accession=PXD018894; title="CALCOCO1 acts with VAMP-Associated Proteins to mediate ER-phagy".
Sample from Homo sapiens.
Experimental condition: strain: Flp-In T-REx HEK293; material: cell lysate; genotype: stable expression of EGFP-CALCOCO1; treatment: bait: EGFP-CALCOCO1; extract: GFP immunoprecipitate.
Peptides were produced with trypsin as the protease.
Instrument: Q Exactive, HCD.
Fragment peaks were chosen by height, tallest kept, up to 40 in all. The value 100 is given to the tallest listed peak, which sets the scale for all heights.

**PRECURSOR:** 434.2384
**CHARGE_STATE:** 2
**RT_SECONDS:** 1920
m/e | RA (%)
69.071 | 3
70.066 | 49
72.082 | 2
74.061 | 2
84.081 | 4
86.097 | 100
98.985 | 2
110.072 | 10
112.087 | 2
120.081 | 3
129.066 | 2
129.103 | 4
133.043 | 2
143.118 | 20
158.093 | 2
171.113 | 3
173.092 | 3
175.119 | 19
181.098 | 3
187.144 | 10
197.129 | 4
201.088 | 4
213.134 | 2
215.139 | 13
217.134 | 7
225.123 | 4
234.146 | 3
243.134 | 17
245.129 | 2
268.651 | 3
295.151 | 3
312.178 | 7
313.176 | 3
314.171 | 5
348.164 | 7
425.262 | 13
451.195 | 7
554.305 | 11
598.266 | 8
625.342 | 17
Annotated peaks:
m/z 175.12: y1 +R
m/z 312.18: y2 +H
m/z 425.26: y3 +L
m/z 554.31: y4 +E
m/z 625.34: y5 +A
m/z 313.18: y5++
m/z 243.13: b2 +(fo)-TI
m/z 314.17: b3 +A
m/z 158.09: y1-NH3
m/z 295.15: y2-NH3
m/z 268.65: y4-H2O++
m/z 225.12: b2-H2O
m/z 215.14: a2
m/z 173.09: internal AE-CO
m/z 201.09: internal AE
m/z 74.06: imm T
m/z 86.10: imm L/I
m/z 110.07: imm H
m/z 112.09: imm R-NH3
Proposed sequence: (fo)-TIAELHR - leaning; or T(fo)IAELHR - doubtful
The fragments leave the site open.